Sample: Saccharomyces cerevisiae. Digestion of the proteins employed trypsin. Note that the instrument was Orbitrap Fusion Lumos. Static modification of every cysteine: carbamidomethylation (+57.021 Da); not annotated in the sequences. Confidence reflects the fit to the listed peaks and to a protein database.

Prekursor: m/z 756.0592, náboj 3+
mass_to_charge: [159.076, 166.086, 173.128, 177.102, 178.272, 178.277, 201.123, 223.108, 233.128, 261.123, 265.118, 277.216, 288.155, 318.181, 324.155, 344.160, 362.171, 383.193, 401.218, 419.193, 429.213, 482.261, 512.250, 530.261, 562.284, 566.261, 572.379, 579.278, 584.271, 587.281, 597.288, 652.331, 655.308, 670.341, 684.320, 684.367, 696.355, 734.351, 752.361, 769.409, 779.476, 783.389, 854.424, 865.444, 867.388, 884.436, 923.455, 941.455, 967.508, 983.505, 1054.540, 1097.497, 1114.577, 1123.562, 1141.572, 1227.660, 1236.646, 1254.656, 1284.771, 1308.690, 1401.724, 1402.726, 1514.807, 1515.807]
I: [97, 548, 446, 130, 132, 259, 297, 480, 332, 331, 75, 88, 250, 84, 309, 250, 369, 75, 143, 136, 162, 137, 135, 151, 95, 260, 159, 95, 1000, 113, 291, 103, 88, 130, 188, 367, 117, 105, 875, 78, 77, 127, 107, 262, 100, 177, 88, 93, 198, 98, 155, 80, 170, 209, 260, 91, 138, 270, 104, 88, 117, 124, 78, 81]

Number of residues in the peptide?
Residue count: 22.

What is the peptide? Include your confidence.
SLSPGDIVDVTGIFLPAPYTGF
Assignment confidence: confident

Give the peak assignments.
159.076  internal-TG
166.086  y1
173.128  a2
201.123  b2
223.108  y2
233.128  internal-PY-28
261.123  internal-PY
265.118  internal-YT
288.155  b3
318.181  internal-GIF
324.155  y3
344.160  internal-PYT-18
362.171  internal-PYT
383.193  internal-PGDI
419.193  internal-PYTG
429.213  internal-PAPY
482.261  internal-PGDIV
530.261  internal-PAPYT
566.261  y5-18
584.271  y5
587.281  internal-PAPYTG
597.288  internal-PGDIVD
652.331  b7-18
655.308  y6
670.341  b7
734.351  y7-18
752.361  y7
769.409  b8
865.444  y8
884.436  b9
983.505  b10
1123.562  b12-18
1141.572  b12
1236.646  b13-18
1254.656  b13
1401.724  b14
1402.726  b14 M+1
1514.807  b15
1515.807  b15 M+1